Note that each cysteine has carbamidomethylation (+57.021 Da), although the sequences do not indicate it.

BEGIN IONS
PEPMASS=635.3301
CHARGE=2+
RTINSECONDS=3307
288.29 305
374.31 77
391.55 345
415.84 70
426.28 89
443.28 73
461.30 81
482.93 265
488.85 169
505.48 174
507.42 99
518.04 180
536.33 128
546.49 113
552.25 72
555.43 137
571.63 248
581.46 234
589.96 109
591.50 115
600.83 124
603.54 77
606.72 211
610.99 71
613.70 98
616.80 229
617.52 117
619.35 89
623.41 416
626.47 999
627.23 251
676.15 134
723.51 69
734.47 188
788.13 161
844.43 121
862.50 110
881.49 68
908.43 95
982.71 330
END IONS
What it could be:
1. TWTFTELPFK 90%
Formula: C63H88N12O16
Monoisotopic mass: 1268.6441 Da
Mass error: +1.2 ppm
Bonds covered: 4 of 9
Annotated peaks: [(288.29, "b2"), (374.31, "y3-NH3"), (391.55, "y3"), (536.33, "b4"), (619.35, "b5-H2O"), (626.47, "parent-H2O(2+)"), (734.47, "y6"), (881.49, "y7"), (982.71, "y8")]

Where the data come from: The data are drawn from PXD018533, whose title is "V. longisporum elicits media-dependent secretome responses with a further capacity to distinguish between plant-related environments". Species of origin: Verticillium longisporum. The sample: strain: Vl43; material: culture supernatant (exoproteome); medium: simulated xylem medium; time: 4 days in test medium after 4 days pre-culture. Enzyme used for proteolysis: trypsin. The measurements used LTQ Orbitrap Velos as the mass spectrometer and CID for fragmentation. The fragment scans are low resolution (about ±0.5 m/z).